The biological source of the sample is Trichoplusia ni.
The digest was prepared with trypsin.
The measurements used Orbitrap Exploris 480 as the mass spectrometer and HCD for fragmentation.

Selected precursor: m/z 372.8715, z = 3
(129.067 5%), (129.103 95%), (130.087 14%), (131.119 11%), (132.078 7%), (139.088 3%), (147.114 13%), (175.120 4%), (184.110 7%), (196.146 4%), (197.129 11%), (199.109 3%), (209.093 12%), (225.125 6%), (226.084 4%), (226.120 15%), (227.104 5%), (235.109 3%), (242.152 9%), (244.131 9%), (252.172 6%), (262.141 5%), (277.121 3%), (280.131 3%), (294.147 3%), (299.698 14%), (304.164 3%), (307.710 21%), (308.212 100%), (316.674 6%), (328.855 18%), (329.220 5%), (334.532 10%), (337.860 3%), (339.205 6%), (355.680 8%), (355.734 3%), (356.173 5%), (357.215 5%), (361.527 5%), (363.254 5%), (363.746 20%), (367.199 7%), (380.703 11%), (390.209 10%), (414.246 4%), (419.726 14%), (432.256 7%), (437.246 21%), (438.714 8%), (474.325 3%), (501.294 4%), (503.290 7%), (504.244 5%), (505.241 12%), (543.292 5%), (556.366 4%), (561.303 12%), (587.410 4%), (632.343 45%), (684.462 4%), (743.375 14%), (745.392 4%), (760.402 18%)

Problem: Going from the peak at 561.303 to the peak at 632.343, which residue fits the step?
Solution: The two peaks differ by 71.040; this matches alanine (A), residue mass 71.037.

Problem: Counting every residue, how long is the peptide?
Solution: Its length is 9 residues.

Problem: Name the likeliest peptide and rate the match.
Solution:
1. DKLQAEREK: confident

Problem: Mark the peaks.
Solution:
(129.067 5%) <?>, (129.103 95%) <y1-H2O>, (130.087 14%) <y1-NH3>, (131.119 11%) <?>, (132.078 7%) <?>, (139.088 3%) <?>, (147.114 13%) <y1>, (175.120 4%) <?>, (184.110 7%) <?>, (196.146 4%) <?>, (197.129 11%) <?>, (199.109 3%) <?>, (209.093 12%) <?>, (225.125 6%) <?>, (226.084 4%) <?>, (226.120 15%) <b2-H2O>, (227.104 5%) <b2-NH3>, (235.109 3%) <?>, (242.152 9%) <?>, (244.131 9%) <b2>, (252.172 6%) <?>, (262.141 5%) <?>, (277.121 3%) <?>, (280.131 3%) <?>, (294.147 3%) <?>, (299.698 14%) <?>, (304.164 3%) <?>, (307.710 21%) <?>, (308.212 100%) <?>, (316.674 6%) <y5++>, (328.855 18%) <?>, (329.220 5%) <a3>, (334.532 10%) <y8+++>, (337.860 3%) <?>, (339.205 6%) <b3-H2O>, (355.680 8%) <?>, (355.734 3%) <?>, (356.173 5%) <?>, (357.215 5%) <b3>, (361.527 5%) <?>, (363.254 5%) <?>, (363.746 20%) <?>, (367.199 7%) <precursor-NH3+++>, (380.703 11%) <y6++>, (390.209 10%) <?>, (414.246 4%) <y3-H2O>, (419.726 14%) <?>, (432.256 7%) <y3>, (437.246 21%) <y7++>, (438.714 8%) <?>, (474.325 3%) <?>, (501.294 4%) <y8++>, (503.290 7%) <?>, (504.244 5%) <?>, (505.241 12%) <?>, (543.292 5%) <y4-H2O>, (556.366 4%) <?>, (561.303 12%) <y4>, (587.410 4%) <?>, (632.343 45%) <y5>, (684.462 4%) <?>, (743.375 14%) <y6-NH3>, (745.392 4%) <?>, (760.402 18%) <y6>